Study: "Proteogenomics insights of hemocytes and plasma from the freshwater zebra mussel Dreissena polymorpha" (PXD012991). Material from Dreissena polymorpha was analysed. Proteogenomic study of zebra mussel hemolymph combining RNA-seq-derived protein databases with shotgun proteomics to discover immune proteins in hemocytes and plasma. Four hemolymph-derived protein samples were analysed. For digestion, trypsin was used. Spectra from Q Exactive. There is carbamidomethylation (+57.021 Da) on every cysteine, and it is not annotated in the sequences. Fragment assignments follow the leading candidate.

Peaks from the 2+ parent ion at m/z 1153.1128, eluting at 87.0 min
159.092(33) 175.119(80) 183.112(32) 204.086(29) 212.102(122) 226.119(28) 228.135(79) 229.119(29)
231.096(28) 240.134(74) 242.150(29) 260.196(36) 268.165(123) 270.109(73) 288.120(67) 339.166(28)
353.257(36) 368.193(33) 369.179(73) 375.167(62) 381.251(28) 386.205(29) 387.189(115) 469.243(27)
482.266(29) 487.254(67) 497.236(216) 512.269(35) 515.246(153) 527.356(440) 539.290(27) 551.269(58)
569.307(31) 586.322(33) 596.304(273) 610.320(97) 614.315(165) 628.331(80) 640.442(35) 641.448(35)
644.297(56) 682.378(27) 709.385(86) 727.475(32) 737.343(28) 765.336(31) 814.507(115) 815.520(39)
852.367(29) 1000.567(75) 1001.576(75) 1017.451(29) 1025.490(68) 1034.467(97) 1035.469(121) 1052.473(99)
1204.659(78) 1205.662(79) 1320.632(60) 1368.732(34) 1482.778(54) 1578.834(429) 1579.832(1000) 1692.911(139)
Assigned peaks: y2 at 260.196; y5 at 527.356; y6 at 640.442; y7 at 727.475; y8 at 814.507; y11 at 1204.659; y14 at 1578.834; b3 at 228.135; b5 at 386.205; b6 at 515.246; b7 at 614.315; b5-H2O at 368.193; b6-H2O at 497.236; b7-H2O at 596.304; b8-H2O at 709.385; a6 at 487.254; a7 at 586.322; internal LPG at 268.165; internal GTE-H2O at 270.109; internal GTE at 288.120; internal PNY at 375.167; internal LPGL at 381.251; internal VGTE at 387.189; internal PNYGFW at 765.336; immonium W at 159.092; y11 iso1 at 1205.662
Plausible peptides:
1. GAVGTEVIPNYGFWSSLPGLIK, almost certain, 99%
Mods: none
Formula: C109H165N25O30
Theoretical neutral mass: 2304.2154 Da
Precursor mass error: -1.9 ppm
Intensity explained: 49%
From protein: Uncharacterized protein (DPMN_057773, A0A9D4HET1)
Residues: 39-60
Protein's organism: Dreissena polymorpha
Precursor neutral mass: 2304.211 Da
Order taken from the database: G1-V3, G4-T5, P9-Y11, G12-W14, P18-L20, I21-K22